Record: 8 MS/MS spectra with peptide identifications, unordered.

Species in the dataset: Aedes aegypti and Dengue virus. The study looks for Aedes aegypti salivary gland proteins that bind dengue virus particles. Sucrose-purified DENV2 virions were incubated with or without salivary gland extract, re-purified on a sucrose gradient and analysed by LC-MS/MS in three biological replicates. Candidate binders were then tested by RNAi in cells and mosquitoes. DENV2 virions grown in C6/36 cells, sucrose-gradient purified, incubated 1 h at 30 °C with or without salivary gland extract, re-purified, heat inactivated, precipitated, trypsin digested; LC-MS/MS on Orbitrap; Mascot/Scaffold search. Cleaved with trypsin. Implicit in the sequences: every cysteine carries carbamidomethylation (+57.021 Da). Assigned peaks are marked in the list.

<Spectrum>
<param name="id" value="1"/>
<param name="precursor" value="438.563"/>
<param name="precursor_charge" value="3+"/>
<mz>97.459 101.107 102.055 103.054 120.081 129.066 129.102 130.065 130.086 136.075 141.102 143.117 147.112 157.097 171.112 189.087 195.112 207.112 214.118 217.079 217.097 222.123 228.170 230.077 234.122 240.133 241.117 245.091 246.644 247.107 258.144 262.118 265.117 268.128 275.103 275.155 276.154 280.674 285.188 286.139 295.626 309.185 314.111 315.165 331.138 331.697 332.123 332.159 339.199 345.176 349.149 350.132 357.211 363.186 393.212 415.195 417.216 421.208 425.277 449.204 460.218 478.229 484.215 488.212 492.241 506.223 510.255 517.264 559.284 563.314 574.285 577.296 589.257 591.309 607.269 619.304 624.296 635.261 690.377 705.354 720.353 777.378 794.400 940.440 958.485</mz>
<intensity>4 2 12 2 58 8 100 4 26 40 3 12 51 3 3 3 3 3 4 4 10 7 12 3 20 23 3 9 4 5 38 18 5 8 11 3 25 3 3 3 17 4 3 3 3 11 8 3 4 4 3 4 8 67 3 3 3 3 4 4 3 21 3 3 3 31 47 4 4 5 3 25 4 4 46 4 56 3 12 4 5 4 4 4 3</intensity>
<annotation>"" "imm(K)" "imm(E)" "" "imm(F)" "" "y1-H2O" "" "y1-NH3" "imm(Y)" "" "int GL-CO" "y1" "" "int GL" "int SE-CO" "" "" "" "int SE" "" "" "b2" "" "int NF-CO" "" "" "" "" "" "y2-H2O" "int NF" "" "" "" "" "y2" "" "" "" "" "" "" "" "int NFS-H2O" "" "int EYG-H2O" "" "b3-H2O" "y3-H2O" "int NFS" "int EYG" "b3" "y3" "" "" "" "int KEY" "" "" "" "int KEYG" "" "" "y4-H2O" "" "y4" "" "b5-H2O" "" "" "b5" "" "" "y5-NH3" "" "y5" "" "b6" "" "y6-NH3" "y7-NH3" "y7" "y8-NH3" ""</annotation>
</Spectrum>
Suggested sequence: VKEYGLNFSEK, 0.99
Explained intensity: 74%; From protein: AAEL001872-PA (AaeL_AAEL001872, Q17K02)

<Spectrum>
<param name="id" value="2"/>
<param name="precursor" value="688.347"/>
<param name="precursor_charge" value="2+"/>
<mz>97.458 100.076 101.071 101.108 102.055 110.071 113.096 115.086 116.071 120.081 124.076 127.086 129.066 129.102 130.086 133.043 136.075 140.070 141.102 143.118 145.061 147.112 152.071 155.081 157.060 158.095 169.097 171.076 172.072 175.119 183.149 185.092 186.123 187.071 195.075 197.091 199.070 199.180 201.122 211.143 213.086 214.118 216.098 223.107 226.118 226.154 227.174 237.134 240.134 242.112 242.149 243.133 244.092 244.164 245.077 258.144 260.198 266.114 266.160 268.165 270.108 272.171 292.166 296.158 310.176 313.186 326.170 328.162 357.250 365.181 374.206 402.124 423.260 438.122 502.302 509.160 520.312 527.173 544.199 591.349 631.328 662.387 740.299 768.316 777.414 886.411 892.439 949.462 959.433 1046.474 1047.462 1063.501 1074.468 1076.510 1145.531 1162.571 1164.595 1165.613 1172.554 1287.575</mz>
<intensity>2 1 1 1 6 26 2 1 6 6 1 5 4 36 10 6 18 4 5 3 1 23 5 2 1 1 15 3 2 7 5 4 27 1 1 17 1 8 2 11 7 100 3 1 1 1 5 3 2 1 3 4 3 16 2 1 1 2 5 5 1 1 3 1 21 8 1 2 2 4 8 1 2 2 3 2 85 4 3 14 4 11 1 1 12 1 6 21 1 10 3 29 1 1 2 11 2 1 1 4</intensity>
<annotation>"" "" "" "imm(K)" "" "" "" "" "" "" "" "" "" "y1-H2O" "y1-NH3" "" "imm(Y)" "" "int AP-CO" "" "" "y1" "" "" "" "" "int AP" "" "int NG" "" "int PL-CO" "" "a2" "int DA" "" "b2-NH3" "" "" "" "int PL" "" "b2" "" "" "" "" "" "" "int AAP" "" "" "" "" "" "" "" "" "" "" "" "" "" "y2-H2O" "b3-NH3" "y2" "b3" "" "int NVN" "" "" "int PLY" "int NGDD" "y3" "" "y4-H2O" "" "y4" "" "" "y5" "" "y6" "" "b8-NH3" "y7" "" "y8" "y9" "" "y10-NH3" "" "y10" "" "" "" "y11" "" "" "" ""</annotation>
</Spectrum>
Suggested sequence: VNVNGDDAAPLYK, 0.99
Explained intensity: 71%

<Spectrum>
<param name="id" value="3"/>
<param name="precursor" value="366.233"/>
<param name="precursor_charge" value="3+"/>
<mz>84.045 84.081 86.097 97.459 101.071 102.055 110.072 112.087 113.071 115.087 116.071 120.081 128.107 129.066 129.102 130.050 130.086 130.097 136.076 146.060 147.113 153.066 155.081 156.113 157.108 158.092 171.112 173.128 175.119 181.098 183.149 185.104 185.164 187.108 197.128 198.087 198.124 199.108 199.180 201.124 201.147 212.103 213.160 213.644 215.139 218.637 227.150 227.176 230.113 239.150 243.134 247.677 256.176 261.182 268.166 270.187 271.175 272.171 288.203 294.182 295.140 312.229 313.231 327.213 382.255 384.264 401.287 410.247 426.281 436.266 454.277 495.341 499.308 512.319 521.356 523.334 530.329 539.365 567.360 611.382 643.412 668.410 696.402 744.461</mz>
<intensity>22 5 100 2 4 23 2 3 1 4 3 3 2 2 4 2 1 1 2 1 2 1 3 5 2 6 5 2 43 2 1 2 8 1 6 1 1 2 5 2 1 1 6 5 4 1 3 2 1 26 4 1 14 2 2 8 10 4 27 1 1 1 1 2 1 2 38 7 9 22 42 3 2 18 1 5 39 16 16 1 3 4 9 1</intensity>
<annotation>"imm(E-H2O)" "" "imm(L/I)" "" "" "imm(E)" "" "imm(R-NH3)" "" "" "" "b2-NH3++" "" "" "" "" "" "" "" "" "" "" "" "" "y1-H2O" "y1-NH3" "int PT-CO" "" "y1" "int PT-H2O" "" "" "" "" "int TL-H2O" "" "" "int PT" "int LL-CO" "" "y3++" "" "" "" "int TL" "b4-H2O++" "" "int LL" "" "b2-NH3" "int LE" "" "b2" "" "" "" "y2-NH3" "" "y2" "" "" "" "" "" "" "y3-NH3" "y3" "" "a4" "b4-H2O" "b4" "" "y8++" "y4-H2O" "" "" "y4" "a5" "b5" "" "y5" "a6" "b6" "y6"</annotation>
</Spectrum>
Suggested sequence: VRPTLELLR, 0.99
Explained intensity: 81%

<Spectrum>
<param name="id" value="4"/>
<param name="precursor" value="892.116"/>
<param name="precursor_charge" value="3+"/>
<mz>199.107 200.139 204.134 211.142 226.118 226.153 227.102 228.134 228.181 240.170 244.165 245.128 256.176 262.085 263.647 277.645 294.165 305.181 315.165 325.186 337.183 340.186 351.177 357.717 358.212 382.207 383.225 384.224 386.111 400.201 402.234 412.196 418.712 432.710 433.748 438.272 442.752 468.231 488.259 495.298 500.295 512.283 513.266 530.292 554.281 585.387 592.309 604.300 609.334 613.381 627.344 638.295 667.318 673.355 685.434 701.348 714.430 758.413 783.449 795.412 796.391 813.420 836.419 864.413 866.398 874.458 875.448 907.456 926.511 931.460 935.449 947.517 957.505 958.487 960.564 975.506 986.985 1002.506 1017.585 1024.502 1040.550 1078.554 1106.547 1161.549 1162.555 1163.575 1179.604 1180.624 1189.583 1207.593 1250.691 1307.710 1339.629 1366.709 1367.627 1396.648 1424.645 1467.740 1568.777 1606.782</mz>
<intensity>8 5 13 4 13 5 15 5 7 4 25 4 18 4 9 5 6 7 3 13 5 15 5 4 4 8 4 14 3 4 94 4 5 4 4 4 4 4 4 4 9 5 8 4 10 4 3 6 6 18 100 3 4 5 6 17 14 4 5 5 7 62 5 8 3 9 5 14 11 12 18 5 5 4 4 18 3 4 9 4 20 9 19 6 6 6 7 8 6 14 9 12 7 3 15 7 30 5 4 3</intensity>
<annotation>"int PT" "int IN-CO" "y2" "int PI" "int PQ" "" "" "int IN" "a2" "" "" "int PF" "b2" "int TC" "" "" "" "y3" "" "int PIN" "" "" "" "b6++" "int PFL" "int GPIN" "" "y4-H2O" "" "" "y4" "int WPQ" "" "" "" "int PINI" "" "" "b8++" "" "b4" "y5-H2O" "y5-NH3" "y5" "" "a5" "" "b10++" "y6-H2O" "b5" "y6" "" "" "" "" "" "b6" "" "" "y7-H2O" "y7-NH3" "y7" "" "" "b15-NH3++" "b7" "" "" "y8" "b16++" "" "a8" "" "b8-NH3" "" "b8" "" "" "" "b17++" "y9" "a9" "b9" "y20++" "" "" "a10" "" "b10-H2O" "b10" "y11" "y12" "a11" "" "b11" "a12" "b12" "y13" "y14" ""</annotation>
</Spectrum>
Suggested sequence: RVPFLTCTMTCGPINIWPQPTGK, 0.99
Explained intensity: 71%

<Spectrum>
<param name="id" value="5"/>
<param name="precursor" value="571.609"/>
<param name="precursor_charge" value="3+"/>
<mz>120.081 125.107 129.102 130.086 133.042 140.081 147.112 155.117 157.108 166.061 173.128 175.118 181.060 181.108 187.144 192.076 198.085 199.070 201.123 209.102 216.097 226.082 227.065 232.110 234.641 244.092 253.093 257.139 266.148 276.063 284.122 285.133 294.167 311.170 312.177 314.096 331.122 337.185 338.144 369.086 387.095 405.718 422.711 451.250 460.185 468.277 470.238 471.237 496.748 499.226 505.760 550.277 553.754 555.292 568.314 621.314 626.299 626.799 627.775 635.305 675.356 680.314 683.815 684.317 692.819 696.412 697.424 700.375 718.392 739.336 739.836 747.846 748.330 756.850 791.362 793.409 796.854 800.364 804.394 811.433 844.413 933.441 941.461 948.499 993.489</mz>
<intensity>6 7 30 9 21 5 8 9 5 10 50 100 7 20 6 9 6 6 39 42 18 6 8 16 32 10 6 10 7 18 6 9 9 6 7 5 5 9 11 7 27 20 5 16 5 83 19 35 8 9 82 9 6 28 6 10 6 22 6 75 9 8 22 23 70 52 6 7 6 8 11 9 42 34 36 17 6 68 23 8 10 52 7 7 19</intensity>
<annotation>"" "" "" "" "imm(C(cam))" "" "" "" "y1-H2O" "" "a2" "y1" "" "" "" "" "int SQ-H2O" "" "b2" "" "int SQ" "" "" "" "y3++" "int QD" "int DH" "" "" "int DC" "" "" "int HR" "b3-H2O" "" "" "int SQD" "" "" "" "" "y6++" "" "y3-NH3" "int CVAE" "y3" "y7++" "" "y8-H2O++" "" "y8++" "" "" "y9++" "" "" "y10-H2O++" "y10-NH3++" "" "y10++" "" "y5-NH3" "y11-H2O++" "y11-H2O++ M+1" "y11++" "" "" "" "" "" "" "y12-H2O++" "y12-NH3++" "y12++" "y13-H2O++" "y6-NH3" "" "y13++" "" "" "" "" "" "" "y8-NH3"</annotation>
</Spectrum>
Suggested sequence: LSQDCVAEINDHRR, 0.99
Explained intensity: 63%

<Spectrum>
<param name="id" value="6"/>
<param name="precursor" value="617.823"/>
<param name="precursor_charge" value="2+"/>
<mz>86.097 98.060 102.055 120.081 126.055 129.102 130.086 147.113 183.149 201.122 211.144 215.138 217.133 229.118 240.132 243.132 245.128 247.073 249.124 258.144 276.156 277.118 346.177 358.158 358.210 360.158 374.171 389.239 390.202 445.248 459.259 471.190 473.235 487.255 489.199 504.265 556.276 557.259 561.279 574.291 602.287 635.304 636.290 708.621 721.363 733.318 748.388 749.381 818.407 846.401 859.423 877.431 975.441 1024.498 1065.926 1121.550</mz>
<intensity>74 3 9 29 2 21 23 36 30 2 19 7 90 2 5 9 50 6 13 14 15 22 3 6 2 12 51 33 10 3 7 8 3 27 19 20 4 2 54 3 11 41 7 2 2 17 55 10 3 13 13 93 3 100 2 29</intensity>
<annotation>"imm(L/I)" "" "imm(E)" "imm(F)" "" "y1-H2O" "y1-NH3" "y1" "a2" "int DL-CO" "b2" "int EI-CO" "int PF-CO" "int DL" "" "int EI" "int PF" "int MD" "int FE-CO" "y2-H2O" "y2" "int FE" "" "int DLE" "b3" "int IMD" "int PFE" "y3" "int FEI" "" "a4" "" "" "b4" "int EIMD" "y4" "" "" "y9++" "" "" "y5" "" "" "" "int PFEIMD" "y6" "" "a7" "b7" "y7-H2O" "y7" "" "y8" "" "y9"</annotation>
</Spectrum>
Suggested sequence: IPFEIMDLEK, 0.99
Explained intensity: 94%

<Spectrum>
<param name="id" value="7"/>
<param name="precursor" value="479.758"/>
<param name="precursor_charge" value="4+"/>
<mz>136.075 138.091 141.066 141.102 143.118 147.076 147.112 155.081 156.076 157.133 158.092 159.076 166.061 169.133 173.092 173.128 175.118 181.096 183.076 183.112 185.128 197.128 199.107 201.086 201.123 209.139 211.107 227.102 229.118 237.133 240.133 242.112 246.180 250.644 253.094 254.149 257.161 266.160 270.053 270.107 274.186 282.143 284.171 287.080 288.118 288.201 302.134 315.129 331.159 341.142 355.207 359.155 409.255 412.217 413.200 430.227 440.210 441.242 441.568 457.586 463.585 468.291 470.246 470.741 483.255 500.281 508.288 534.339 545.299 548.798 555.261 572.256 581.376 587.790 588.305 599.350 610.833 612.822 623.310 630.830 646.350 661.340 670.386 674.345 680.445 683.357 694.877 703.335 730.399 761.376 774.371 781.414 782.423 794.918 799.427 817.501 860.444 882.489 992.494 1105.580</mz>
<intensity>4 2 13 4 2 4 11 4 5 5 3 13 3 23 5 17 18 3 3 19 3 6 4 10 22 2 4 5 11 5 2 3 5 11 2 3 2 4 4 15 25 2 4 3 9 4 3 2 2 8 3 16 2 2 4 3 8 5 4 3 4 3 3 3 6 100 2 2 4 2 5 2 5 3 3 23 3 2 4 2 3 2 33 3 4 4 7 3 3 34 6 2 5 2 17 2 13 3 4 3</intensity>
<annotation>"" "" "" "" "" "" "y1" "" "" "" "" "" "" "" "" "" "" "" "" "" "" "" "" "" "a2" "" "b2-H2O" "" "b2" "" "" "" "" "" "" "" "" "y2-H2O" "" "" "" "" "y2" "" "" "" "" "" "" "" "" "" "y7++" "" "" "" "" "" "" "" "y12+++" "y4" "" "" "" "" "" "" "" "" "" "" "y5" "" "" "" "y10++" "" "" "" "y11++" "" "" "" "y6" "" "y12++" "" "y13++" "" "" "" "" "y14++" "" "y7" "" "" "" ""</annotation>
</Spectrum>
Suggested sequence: EVVEAPAHEHHVIALHK, 0.90
Explained intensity: 13%

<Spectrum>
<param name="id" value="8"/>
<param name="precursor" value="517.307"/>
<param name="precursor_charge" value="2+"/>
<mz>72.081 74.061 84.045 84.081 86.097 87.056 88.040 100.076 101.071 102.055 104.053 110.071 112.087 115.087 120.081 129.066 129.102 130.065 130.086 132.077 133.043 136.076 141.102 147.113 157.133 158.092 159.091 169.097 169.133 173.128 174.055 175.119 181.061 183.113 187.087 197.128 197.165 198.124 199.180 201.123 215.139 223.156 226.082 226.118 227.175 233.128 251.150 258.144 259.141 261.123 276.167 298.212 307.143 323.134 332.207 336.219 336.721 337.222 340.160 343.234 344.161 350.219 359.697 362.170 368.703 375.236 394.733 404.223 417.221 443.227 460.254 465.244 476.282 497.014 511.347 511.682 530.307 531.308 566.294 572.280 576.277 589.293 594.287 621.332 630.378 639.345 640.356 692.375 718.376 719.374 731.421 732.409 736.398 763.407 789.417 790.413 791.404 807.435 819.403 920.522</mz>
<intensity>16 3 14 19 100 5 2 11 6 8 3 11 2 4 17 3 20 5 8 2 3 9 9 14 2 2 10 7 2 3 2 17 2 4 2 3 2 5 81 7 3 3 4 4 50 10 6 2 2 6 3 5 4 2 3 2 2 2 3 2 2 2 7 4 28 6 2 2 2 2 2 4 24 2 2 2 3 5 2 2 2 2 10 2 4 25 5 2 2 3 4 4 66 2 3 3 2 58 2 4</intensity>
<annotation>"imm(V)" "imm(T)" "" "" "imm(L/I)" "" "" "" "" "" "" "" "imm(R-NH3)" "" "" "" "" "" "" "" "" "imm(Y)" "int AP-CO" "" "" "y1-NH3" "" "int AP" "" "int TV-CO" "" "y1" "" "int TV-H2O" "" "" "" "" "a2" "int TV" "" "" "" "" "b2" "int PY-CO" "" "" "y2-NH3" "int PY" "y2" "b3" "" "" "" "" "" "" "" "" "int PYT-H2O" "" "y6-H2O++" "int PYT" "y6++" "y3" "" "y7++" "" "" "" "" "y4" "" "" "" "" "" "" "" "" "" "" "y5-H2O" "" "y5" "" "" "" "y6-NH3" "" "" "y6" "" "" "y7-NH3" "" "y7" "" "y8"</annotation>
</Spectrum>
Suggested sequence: LIAPYTVTR, 0.99
Explained intensity: 65%